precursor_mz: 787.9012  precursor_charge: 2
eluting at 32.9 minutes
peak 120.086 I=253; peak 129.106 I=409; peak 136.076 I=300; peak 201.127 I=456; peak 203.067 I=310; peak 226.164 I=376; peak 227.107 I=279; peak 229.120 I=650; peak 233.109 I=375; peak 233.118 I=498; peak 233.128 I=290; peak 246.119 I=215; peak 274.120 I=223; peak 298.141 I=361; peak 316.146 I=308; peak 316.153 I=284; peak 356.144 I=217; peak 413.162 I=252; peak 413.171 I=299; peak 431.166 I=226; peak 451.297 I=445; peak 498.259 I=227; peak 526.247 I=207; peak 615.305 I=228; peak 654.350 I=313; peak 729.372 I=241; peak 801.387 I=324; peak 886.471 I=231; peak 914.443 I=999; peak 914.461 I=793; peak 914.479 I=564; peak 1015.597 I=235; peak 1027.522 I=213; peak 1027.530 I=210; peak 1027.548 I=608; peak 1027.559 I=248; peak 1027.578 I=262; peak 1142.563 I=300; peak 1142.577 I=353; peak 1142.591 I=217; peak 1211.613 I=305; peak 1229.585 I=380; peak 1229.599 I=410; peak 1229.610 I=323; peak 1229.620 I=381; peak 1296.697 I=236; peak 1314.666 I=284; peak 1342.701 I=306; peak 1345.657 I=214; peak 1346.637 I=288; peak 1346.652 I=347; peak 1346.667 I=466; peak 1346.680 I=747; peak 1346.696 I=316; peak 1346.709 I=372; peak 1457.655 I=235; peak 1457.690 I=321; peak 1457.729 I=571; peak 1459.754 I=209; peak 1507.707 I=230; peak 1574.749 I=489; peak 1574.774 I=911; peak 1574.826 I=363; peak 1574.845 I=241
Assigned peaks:
Imm-Y 136.076
y2 233.109
a2 233.128
int. LDS-H2O 298.141
int. LDS 316.153
int. PEE 356.144
int. PEEG 413.171
b5 615.305
b13(2+) 729.372
b7 801.387
a8 886.471
b8 914.461
b9 1027.548
b10 1142.577
b11-H2O 1211.613
b11 1229.610
y12 1314.666
b12 1342.701
b13 1457.729
Sequence: YPKPEEGILDSLDV (99%)
Mods: none; Formula: C71H111N15O25; Precursor mass error: +0.2 ppm; Share of listed intensity explained: 29%; Backbone bonds with an ion: 9 of 13; Observed mass: 1573.788 Da; Residues whose order the peaks leave open: Y1-P2, K3-E5, E6-G7

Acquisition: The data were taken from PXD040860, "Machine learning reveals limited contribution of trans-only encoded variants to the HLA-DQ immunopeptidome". organism=Homo sapiens. The sample: run type: fraction series; strain: IHW09084; material: HLA-homozygous B lymphoblastoid cells; medium: RPMI with 15% fetal bovine serum and sodium pyruvate; extract: HLA-DQ-bound peptides (SPVL3 antibody affinity eluate); fraction: RP-HPLC fraction 24. No protease was used to prepare these peptides. Instrument used: TripleTOF 5600.